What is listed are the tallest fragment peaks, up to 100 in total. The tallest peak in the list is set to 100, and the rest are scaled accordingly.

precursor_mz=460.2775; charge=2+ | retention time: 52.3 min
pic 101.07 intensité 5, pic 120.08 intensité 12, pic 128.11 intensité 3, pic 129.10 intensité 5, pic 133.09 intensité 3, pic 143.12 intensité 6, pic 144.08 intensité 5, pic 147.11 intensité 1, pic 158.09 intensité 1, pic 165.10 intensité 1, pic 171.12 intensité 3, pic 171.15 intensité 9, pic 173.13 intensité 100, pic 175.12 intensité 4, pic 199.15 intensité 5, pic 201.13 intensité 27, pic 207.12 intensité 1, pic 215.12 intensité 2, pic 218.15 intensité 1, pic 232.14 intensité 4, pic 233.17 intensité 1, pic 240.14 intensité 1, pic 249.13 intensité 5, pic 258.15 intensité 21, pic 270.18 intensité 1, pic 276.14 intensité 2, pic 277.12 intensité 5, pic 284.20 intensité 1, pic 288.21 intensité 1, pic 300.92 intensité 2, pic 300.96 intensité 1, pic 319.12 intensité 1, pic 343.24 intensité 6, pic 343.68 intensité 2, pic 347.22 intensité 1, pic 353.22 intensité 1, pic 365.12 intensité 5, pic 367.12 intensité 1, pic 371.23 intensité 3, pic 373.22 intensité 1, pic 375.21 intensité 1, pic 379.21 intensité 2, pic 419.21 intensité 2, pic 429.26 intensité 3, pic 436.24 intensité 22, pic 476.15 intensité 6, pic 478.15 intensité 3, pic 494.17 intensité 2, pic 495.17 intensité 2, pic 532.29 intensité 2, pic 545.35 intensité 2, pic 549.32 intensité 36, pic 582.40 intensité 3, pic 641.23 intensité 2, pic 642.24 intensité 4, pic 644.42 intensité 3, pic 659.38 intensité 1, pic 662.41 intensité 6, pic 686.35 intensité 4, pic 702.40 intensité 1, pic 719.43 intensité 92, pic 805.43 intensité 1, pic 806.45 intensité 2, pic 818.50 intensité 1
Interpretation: TVGILGFGR [0.99]
Modifications: none
Formula: C42H70N12O11
Mass error: +12.8 ppm
Matched intensity: 77%
Neutral mass: 918.540 Da
Identified fragments: y1 (175.12), y2 (232.14), y3 (379.21), y4 (436.24), y5 (549.32), y6 (662.41), y7 (719.43), y8 (818.50), b2 (201.13), b3 (258.15), b4 (371.23), y1-NH3 (158.09), y2-NH3 (215.12), y4-NH3 (419.21), y5-NH3 (532.29), y7-NH3 (702.40), b3-H2O (240.14), b4-H2O (353.22), a2 (173.13), a4 (343.24), GI-CO internal (143.12), GI internal (171.12), VGI internal (270.18), GIL internal (284.20), LGFG internal (375.21), immonium F (120.08)

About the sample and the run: Conditions of this sample: material: bacterial cells; medium: meat simulation medium; time: exponential growth phase. Peptides were produced with trypsin as the protease. Spectra were acquired by HCD fragmentation; the instrument was Q Exactive HF-X.